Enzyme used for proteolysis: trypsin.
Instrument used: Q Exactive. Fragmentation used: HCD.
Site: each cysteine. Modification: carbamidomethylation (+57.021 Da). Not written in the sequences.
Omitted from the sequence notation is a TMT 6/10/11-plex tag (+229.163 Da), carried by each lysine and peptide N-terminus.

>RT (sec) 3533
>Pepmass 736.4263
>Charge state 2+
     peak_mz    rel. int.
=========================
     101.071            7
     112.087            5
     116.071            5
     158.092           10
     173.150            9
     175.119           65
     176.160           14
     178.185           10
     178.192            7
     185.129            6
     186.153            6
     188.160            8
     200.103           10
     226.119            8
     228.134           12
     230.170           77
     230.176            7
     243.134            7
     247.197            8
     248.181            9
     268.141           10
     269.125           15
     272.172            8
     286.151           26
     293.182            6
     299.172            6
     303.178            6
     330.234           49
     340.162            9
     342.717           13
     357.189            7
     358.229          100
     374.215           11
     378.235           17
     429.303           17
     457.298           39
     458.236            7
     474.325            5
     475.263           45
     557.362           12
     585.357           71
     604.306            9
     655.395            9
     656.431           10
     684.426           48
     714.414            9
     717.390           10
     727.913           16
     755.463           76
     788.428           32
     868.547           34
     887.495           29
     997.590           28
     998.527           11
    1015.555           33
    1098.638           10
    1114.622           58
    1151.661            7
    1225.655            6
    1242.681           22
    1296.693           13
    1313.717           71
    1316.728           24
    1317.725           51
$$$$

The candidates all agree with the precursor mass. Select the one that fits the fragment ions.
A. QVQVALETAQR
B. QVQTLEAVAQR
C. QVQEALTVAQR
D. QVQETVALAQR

Candidate A: QVQVALETAQR. Ion types: b and y; matched: 18 for A, 10 for B, 10 for C and 10 for D.

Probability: 99%
Fragment annotation:
* 101.07 = imm(Q)
* 112.09 = imm(R-NH3)
* 158.09 = y(1)-NH3
* 175.12 = y(1)
* 185.13 = internal AL
* 200.10 = internal AQ
* 228.13 = internal VQ
* 230.17 = intact tag
* 243.13 = internal LE
* 286.15 = y(2)-NH3
* 299.17 = internal QVA
* 303.18 = y(2)
* 330.23 = a(1)
* 357.19 = y(3)-NH3
* 358.23 = b(1)
* 374.22 = y(3)
* 429.30 = a(2)
* 457.30 = b(2)
* 458.24 = y(4)-NH3
* 475.26 = y(4)
* 557.36 = a(3)
* 585.36 = b(3)
* 604.31 = y(5)
* 656.43 = a(4)
* 684.43 = b(4)
* 717.39 = y(6)
* 727.91 = precursor-NH3²⁺
* 755.46 = b(5)
* 788.43 = y(7)
* 868.55 = b(6)
* 887.50 = y(8)
* 997.59 = b(7)
* 998.53 = y(9)-NH3
* 1015.56 = y(9)
* 1098.64 = b(8)
* 1114.62 = y(10)
* 1151.66 = b(9)-H2O